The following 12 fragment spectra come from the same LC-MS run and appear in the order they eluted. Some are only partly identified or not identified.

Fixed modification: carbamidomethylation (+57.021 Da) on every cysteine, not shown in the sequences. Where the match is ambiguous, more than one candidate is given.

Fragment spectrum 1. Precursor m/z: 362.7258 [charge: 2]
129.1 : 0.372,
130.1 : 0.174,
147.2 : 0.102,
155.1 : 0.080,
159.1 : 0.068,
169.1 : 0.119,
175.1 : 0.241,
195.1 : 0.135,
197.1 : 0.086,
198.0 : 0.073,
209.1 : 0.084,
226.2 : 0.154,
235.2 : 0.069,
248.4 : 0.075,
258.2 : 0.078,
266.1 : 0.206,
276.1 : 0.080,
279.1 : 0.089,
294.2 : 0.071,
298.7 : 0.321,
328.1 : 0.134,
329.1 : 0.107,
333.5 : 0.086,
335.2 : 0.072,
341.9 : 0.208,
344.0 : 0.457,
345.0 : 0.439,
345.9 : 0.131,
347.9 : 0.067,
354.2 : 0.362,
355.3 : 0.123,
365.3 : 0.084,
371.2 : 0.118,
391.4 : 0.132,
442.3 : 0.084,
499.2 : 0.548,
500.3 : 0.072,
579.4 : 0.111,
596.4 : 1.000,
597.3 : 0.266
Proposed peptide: KPGAPVR
Assignment confidence: almost certain
PTMs: none
Share of listed intensity explained: 43%
Backbone bonds with an ion: 5 of 6
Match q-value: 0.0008
Neutral mass: 723.437 Da
Ions assigned:
ion	m/z
y1	175.1
b2-NH3	209.1
b2	226.2
b3-NH3	266.1
y6^2+	298.7
y3	371.2
y4	442.3
y5	499.2
y5 isotope	500.3
y6	596.4
y6 isotope	597.3

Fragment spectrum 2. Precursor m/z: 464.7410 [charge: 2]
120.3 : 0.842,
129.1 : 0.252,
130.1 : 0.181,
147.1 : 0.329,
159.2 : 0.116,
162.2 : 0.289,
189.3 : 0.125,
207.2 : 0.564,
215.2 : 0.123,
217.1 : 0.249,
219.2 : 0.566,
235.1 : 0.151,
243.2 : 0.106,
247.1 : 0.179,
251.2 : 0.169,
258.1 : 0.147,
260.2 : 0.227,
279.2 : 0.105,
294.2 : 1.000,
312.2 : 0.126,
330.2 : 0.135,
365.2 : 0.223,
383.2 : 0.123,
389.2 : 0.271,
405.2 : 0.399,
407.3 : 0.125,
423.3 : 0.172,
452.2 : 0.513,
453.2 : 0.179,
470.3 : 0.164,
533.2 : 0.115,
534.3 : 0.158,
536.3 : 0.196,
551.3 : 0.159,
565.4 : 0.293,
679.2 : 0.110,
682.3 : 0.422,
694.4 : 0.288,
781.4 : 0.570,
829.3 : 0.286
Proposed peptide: FSEISAFK
Assignment confidence: almost certain
PTMs: none
Share of listed intensity explained: 45%
Backbone bonds with an ion: 7 of 7
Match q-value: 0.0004
Neutral mass: 927.467 Da
Ions assigned:
ion	m/z
y1-H2O	129.1
y1	147.1
a2	207.2
b2-H2O	217.1
b2	235.1
y2	294.2
y3	365.2
y4	452.2
y4 isotope	453.2
a5	536.3
y5	565.4
y6	694.4
y7	781.4

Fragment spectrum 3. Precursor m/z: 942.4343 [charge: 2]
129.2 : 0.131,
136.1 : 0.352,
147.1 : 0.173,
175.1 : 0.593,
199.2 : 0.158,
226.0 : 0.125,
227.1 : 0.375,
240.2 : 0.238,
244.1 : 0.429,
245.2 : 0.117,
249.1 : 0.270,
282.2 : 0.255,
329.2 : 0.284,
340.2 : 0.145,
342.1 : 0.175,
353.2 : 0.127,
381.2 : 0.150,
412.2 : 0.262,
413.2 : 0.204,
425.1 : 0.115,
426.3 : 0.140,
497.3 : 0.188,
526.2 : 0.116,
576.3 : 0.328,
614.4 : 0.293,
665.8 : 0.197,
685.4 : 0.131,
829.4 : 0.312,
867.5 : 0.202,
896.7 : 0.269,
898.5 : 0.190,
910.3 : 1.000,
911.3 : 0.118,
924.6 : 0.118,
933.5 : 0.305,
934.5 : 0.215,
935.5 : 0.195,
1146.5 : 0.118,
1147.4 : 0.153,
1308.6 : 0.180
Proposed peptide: PEIVDTCSLASPASVCR with a sodium ion in place of a proton (+21.982 Da); the site is not settled
Assignment confidence: less likely
Neutral mass: 1882.854 Da
Ions assigned:
ion	m/z
y1	175.1
a2	199.2
b2	227.1
b3	340.2
b5	576.3
y15^2+	829.4
b8	924.6
precursor-H2O^2+	933.5
y12	1308.6

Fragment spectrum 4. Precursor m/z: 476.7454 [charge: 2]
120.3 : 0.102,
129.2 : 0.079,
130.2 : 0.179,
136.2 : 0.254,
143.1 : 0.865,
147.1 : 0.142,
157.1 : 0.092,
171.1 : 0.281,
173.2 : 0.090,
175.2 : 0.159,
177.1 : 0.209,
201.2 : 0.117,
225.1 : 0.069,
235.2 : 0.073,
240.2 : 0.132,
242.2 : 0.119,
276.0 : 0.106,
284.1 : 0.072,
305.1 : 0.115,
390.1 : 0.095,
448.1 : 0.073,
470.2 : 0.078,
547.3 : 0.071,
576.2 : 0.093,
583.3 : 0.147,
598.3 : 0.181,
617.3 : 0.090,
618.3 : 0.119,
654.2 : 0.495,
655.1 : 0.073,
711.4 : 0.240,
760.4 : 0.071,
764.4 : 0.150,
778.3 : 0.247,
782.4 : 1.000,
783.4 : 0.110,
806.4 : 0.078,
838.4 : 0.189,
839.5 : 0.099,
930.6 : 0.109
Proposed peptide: GIALWGGEK, carrying a sodium ion in place of a proton (+21.982 Da) at an undetermined site
Assignment confidence: highly likely
Neutral mass: 951.476 Da
Ions assigned:
ion	m/z
y1-H2O	129.2
y1-NH3	130.2
a2	143.1
y1	147.1
b2	171.1
b3-NH3	225.1
b3	242.2
y5	598.3
y6	711.4
y7-H2O	764.4
y7	782.4
y7 isotope	783.4
b8	806.4

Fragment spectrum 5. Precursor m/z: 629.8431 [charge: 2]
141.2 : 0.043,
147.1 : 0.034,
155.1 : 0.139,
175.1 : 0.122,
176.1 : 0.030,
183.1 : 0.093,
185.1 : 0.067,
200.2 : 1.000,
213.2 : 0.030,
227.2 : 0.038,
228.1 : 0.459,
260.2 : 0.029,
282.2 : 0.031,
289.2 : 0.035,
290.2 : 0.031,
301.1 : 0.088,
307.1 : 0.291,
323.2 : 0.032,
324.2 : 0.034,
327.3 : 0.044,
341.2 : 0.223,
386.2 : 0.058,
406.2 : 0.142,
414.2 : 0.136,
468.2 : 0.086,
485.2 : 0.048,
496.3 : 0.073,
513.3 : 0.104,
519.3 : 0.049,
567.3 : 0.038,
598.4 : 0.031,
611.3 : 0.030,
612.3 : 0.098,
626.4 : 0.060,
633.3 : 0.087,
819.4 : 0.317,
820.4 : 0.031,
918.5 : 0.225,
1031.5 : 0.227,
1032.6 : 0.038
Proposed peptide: NILVGENLVCK
Assignment confidence: almost certain
PTMs: only the fixed ones
Share of listed intensity explained: 69%
Backbone bonds with an ion: 8 of 10
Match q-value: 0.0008
Neutral mass: 1257.672 Da
Ions assigned:
ion	m/z
y1	147.1
a2	200.2
b2	228.1
y2-H2O	289.2
y2	307.1
b3-H2O	323.2
b3-NH3	324.2
b3	341.2
y3	406.2
y4	519.3
a6	598.4
b6	626.4
y5	633.3
y7	819.4
y7 isotope	820.4
y8	918.5
y9	1031.5
y9 isotope	1032.6

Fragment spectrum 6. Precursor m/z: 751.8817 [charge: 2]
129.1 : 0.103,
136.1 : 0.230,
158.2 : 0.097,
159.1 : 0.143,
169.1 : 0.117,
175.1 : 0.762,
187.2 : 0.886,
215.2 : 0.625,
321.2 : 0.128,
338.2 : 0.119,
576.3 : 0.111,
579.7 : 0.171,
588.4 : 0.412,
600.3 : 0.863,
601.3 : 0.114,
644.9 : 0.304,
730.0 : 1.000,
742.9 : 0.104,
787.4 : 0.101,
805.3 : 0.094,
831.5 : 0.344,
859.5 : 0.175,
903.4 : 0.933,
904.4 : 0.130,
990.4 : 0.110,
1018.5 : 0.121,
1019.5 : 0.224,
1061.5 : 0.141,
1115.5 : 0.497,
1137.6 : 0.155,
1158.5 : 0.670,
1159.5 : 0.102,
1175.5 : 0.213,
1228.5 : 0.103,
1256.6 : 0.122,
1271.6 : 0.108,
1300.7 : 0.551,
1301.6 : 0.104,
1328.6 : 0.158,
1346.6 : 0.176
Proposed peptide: TILPAAAQDVYYR with a sodium ion in place of a proton (+21.982 Da); the site is not settled
Assignment confidence: about even
Neutral mass: 1501.749 Da
Ions assigned:
ion	m/z
Imm-Y	136.1
y1-NH3	158.2
y1	175.1
a2	187.2
b2	215.2
y2-NH3	321.2
y2	338.2
y10^2+	588.4
y4	600.3
y4 isotope	601.3
y11^2+	644.9
precursor-H2O^2+	742.9
b9	903.4
b9 isotope	904.4
y8-NH3	990.4
y9-NH3	1061.5
a11	1137.6
y10-NH3	1158.5
y10-NH3 isotope	1159.5
y10	1175.5
y11-NH3	1271.6
b12	1328.6

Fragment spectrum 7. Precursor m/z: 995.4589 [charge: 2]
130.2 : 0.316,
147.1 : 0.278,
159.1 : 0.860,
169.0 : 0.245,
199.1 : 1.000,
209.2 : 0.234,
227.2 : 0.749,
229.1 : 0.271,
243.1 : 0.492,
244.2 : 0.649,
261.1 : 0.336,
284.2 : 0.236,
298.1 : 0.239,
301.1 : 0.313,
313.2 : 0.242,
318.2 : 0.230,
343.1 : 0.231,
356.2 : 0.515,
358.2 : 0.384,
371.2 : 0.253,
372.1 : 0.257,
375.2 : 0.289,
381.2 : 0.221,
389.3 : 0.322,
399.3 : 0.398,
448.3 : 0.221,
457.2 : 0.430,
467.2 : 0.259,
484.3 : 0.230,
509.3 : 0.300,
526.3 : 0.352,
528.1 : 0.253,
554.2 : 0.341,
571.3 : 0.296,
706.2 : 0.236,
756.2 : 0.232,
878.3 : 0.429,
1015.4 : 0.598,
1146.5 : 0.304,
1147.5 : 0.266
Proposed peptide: unknown
Neutral mass: 1988.903 Da

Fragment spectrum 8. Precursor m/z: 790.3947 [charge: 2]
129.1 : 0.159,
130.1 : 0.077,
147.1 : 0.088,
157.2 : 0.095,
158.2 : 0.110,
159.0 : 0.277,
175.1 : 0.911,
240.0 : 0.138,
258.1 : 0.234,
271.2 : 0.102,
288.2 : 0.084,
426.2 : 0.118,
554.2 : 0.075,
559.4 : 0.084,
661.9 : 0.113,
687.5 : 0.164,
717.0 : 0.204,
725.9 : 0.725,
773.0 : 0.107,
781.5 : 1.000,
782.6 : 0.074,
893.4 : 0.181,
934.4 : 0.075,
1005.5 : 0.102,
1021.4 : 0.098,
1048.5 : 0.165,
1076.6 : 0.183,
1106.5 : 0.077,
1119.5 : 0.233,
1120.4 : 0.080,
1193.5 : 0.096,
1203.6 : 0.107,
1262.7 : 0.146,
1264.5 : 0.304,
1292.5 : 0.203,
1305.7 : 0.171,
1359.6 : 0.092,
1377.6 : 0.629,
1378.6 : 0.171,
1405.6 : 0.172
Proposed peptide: EQWANLEQLSAIR and a sodium ion in place of a proton (+21.982 Da), position not fixed by the fragments
Assignment confidence: highly likely
Neutral mass: 1578.775 Da
Ions assigned:
ion	m/z
y1-H2O	157.2
y1-NH3	158.2
Imm-W	159.0
y1	175.1
b2-H2O	240.0
b2	258.1
y2-NH3	271.2
y2	288.2
b3-H2O	426.2
y5	559.4
y11^2+	661.9
y6	687.5
y12-H2O^2+	717.0
y12^2+	725.9
precursor-H2O^2+	781.5
b7	893.4
y8-NH3	934.4
b8	1021.4
y9-NH3	1048.5
a9	1106.5
b10-H2O	1203.6
b11	1292.5
y11-NH3	1305.7
a12	1377.6
b12	1405.6

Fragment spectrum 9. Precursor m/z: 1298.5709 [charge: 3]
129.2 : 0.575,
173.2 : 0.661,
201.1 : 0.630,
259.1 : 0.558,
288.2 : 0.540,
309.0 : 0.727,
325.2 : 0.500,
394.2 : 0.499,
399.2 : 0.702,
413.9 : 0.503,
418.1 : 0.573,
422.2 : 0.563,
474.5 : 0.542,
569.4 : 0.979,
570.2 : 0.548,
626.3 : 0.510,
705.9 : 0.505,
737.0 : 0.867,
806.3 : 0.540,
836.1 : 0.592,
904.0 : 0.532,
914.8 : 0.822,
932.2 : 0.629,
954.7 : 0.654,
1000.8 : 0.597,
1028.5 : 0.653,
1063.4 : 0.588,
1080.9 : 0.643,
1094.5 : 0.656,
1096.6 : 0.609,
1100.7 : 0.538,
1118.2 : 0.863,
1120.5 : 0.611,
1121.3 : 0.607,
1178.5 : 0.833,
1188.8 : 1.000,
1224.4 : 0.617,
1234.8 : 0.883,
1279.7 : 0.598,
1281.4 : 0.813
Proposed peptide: DLEPWDAGELTANEELEALENDVSNGWDPNDMFR selected as M+2
Assignment confidence: less likely
Runners-up: AEFGGGTRGFSCEEDFIYENVESELRFFTSQER [less likely]
More than one peptide fits the precursor and some of the fragments.
Neutral mass: 3892.691 Da (M+2 peak)
Ions assigned (top candidate):
ion	m/z
a2	201.1
y9^2+	569.4

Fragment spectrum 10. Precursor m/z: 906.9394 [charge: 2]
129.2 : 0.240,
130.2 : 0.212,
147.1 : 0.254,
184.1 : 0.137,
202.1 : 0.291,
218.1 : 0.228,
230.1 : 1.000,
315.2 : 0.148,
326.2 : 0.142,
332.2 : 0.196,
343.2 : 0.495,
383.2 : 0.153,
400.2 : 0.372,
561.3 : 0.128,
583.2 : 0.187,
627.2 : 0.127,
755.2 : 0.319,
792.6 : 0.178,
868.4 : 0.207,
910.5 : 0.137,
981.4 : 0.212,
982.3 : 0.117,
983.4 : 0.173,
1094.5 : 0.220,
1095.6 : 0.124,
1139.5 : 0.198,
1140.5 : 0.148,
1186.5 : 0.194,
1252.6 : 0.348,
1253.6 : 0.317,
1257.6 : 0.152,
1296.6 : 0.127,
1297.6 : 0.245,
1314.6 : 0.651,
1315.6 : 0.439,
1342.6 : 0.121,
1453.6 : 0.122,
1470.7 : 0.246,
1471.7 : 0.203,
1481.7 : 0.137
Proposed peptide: NDLGVGYLLIGDNDNAK with a sodium ion in place of a proton (+21.982 Da); the site is not settled
Assignment confidence: highly likely
Neutral mass: 1811.864 Da
Ions assigned:
ion	m/z
y1	147.1
a2	202.1
y2	218.1
b2	230.1
a3 or y3-NH3	315.2
b3-NH3	326.2
y3	332.2
b3	343.2
b4-NH3	383.2
b4	400.2
y5	561.3
y7	755.2
y15^2+	792.6
y8	868.4
y9	981.4
y9 isotope	982.3
y10	1094.5
y10 isotope	1095.6
b12	1252.6
b12 isotope	1253.6
y11	1257.6
y12-H2O	1296.6
y12-NH3	1297.6
y12	1314.6
y12 isotope	1315.6
y14-NH3 or a14	1453.6
y14	1470.7
y14 isotope	1471.7
b14	1481.7

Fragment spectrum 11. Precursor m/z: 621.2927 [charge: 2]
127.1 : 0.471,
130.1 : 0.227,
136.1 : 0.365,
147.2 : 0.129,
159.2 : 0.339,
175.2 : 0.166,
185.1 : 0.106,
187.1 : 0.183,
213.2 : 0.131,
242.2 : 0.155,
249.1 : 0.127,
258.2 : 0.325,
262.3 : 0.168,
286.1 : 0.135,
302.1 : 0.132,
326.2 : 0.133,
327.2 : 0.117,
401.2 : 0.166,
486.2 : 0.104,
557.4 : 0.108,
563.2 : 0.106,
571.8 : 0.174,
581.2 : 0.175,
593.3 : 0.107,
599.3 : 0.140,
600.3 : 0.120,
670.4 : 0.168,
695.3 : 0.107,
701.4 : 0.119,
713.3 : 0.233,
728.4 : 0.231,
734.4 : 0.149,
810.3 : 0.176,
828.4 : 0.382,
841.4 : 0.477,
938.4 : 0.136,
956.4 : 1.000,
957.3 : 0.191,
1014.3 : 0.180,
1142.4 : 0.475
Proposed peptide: VWDLFPEADK plus a sodium ion in place of a proton (+21.982 Da), site not determined
Assignment confidence: highly likely
Neutral mass: 1240.571 Da
Ions assigned:
ion	m/z
y1-NH3	130.1
y1	147.2
Imm-W	159.2
a2	258.2
y2	262.3
b2	286.1
b3	401.2
a4	486.2
y9^2+	571.8
y5	581.2
y6	728.4
y7	841.4
y8-H2O	938.4
y8	956.4
y8 isotope	957.3
y9	1142.4

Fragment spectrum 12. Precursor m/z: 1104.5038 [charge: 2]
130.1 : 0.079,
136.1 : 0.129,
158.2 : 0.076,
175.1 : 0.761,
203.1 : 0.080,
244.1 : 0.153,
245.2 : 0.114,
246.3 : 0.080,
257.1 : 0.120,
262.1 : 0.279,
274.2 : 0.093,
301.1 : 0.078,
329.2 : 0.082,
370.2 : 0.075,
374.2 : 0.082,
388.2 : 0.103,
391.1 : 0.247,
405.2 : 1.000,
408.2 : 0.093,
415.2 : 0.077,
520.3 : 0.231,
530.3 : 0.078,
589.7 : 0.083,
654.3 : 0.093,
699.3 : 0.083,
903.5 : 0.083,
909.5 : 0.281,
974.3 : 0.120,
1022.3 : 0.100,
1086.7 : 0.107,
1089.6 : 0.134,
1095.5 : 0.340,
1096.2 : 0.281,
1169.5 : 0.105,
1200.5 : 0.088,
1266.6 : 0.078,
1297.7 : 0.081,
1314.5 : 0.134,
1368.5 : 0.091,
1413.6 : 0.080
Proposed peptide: no peptide assigned
Neutral mass: 2206.993 Da

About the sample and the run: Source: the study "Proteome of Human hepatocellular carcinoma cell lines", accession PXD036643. Source organism: Homo sapiens. Cells lysed in T-PER with sonication, FASP trypsin digestion, high-pH reversed-phase tip fractionation into six fractions; nanoLC C18 80-min gradient on Orbitrap Fusion Lumos, DDA with HCD and ion-trap MS2. Experimental condition: run type: fraction series; strain: HCCLM3; material: cultured cells; health: hepatocellular carcinoma; medium: DMEM with 10% fetal bovine serum; extract: whole-cell lysate tryptic peptides, high-pH reversed-phase fractionated; fraction: 4. Proteolysis was carried out with trypsin. Peptide fragmentation: HCD. Expect fragment mass errors of up to 0.5 m/z.